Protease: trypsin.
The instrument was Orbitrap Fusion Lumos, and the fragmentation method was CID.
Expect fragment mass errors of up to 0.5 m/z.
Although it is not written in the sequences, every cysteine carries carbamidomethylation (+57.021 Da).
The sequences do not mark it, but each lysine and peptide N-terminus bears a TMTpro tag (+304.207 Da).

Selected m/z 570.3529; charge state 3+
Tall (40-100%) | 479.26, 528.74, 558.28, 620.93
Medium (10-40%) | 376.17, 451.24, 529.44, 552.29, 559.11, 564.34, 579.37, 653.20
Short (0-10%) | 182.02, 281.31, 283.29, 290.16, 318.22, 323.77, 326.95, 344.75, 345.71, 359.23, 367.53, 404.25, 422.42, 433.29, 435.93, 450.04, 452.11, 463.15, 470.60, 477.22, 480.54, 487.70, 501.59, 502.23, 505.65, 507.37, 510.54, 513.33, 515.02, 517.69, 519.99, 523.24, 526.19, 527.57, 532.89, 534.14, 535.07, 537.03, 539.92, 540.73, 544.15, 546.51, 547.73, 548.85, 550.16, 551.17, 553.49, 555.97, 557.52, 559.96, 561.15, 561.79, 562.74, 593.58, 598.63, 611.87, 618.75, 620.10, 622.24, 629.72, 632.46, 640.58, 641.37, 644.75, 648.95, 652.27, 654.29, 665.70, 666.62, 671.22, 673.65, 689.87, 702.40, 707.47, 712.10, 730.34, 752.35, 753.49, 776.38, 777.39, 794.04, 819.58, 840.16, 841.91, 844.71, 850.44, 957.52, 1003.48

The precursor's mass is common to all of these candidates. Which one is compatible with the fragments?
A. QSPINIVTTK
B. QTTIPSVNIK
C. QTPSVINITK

A
The number of matched b and y ions is 11 for A, 5 for B and 6 for C.

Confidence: confident
Ions assigned: b_9-H2O++ at 620.93 | b_7++ at 528.74 | b_6++ at 479.26 | y_1+ at 451.24 | y_3+ at 653.20 | y_2+ at 552.29 | parent-H2O+++ at 564.34 | b_8++ at 579.37 | b_9++ or y_9-H2O++ at 629.72 | b_2-H2O+ at 502.23 | y_4+ at 752.35 | y_3+ 13C at 654.29 | y_1+ 13C at 452.11 | b_6+ at 957.52 | y_4+ 13C at 753.49